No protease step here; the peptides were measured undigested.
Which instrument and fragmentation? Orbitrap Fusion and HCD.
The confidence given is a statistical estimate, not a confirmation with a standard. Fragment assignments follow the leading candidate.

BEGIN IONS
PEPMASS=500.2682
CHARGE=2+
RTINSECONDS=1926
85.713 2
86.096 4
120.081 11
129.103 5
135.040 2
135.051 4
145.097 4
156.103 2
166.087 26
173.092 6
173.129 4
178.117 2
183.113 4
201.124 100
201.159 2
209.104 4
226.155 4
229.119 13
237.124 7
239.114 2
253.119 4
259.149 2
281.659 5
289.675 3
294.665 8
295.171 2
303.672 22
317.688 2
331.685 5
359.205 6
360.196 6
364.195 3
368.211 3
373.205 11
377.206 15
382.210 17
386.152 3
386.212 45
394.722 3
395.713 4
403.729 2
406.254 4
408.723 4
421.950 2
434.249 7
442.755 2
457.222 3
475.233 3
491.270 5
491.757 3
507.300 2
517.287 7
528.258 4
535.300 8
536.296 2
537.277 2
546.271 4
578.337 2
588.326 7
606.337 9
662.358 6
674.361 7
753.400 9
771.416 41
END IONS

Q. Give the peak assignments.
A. a2 (201.124), y7²⁺ (386.212), y7 (771.416), y1 (166.087), b7²⁺ (382.210), y7-H2O²⁺ (377.206), b2 (229.119), b7-H2O²⁺ (373.205), immonium F (120.081), y7-H2O (753.400), int. PKAHTA (606.337), int. PKAHT (535.300), y6 (674.361), int. PKAH (434.249), y2 (237.124), b6 (662.358), int. TA (173.092), b6²⁺ (331.685), b8-H2O²⁺ (408.723), y5-H2O (528.258), int. AH (209.104), int. PK (226.155), immonium L/I (86.096), y5 (546.271), int. TA-CO (145.097), y4-H2O (457.222), y4 (475.233), prec-NH3²⁺ (491.757), b5-H2O (507.300), int. HT (239.114), y8²⁺ (442.755)

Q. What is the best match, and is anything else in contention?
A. DLPKAHTAF - 99%

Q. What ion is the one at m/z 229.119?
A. The signal at m/z 229.119 is annotated b2: the first 2 residues (DL), charge 1+.

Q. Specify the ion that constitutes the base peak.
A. Identity of m/z 201.124: a2 - the first 2 residues (DL), charge 1+, minus CO.

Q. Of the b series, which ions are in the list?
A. b2, b6 and b7.